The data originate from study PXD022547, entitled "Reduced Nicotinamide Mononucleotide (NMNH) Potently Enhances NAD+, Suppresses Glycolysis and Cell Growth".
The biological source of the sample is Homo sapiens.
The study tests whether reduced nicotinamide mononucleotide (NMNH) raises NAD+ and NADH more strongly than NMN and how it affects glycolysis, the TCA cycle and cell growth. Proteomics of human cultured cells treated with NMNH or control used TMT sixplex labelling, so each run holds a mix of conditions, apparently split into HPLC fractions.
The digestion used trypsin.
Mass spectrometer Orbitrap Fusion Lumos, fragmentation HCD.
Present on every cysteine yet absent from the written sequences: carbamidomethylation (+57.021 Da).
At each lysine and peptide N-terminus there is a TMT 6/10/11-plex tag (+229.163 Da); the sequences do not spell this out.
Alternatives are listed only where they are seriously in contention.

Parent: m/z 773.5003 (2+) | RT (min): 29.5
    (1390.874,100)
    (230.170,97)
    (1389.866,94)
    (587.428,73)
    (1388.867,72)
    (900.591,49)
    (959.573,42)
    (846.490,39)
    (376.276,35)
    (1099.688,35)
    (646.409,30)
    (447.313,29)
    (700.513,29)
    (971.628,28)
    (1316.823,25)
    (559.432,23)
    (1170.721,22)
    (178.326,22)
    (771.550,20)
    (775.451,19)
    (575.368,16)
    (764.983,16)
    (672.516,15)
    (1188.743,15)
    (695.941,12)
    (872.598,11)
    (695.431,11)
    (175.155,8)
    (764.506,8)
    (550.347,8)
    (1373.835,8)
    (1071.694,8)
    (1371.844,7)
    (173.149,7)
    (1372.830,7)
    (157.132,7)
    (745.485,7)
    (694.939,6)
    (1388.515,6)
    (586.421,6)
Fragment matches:
y1+ +K: 376.28
y2+ +A: 447.31
y3+ +Q: 575.37
y4+ +A: 646.41
y5+ +E: 775.45
y6+ +A: 846.49
y7+ +I: 959.57
b1+ +K: 587.43
b2+ +I: 700.51
b3+ +A: 771.55
b4+ +E: 900.59
b5+ +A: 971.63
b6+ +Q: 1099.69
b6++: 550.35
b7+ +A: 1170.72
a1+: 559.43
a2+: 672.52
a4+: 872.60
a6+: 1071.69
parent-NH3++: 764.98
tag ion: 230.17
First choice: KIAEAQAK [0.99]
Mods: only the fixed ones
Theoretical neutral mass: 1544.9859 Da
Observed mass: 1544.986 Da